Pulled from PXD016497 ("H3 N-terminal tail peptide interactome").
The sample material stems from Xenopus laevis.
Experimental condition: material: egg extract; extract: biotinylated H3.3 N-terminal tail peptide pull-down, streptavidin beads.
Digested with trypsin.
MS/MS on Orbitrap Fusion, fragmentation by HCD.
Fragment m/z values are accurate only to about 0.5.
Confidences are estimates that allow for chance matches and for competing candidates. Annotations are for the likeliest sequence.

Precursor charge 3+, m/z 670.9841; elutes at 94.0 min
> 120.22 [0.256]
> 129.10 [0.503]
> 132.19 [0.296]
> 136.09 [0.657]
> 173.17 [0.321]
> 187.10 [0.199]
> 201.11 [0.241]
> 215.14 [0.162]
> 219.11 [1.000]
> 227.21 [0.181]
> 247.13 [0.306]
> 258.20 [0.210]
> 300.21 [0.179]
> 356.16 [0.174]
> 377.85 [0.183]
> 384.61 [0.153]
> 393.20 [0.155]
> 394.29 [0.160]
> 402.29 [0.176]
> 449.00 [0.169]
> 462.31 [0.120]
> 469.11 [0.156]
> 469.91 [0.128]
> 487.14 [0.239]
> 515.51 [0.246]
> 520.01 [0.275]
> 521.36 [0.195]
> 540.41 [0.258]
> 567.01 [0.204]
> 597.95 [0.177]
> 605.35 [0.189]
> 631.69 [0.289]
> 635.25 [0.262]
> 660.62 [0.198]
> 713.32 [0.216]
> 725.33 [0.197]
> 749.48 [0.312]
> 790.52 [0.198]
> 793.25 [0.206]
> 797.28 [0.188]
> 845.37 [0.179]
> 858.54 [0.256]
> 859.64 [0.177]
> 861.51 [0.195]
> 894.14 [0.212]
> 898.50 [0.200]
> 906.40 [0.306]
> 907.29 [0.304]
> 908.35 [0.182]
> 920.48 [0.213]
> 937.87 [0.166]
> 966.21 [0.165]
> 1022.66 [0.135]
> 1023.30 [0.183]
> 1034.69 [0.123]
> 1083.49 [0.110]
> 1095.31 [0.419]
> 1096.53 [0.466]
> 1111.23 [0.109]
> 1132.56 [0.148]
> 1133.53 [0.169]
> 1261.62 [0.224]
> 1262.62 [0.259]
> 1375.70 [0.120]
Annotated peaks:
* 132.19 = y(1) +I
* 219.11 = y(2) +S
* 215.14 = b(2) +LT
* 258.20 = b(4)++ +YH
* 906.40 = b(7) +YLD
* 1132.56 = b(9) +PE
* 567.01 = b(9)++
* 1261.62 = b(10) +E
* 631.69 = b(10)++
* 201.11 = y(2)-H2O
* 300.21 = y(3)-H2O
* 187.10 = a(2)
* 136.09 = imm(Y)
Best match: LTYHYLDPEEIECSVSI [firm, 99%]
Formula: C90H135N19O31S
Share of listed intensity explained: 28%
Precursor neutral mass: 2009.930 Da
Order not shown by the fragments: L1-T2, Y3-H4, Y5-D7, P8-E9, I11-V15